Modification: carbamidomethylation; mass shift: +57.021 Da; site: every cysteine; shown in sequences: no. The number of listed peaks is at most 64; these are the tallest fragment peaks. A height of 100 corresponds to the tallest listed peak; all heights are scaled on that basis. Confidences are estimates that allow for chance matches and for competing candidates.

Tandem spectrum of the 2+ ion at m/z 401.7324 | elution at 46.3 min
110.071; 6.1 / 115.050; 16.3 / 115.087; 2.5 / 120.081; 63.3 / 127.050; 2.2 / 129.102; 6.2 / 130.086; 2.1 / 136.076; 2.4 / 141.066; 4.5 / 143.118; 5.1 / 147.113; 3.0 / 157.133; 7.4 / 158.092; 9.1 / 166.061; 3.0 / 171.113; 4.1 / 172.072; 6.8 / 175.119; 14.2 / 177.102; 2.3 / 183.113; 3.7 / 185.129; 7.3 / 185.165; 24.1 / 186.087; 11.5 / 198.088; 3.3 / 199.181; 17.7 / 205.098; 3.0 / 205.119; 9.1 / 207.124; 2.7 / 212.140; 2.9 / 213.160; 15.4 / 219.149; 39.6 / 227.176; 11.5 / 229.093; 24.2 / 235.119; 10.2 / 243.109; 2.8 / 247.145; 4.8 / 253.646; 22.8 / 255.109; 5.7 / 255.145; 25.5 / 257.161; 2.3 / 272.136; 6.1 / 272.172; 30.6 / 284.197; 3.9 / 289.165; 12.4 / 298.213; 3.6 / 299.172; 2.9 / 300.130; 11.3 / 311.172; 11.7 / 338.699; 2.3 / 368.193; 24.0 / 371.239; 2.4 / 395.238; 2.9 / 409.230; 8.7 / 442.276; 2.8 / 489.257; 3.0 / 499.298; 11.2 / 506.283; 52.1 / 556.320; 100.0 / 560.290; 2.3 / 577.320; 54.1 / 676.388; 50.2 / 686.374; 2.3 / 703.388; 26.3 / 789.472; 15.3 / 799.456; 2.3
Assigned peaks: 175.119 -> y1 +R, 272.172 -> y2 +P, 371.239 -> y3 +V, 442.276 -> y4 +A, 499.298 -> y5 +G, 556.320 -> y6 +G, 703.388 -> y7 +F, 247.145 -> b2 +VF, 158.092 -> y1-NH3, 255.145 -> y2-NH3, 219.149 -> a2, 186.087 -> internal-GGA, 120.081 -> imm(F)
Shortlist:
1. VFGGAVPR 99%
Modifications: none | Formula: C37H59N11O9 | Intensity explained: 40% | Protein match: Elongation factor G (GQ588_08695, A0A857DHC2) | Residues: 489-496 | Precursor neutral mass: 801.450 Da | Peptide ends: one end was not made by the enzyme | Residues the ladder does not order: none

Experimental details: Cleavage enzyme: trypsin. The fragmentation method was HCD, and the measurements were made on Orbitrap Exploris 480.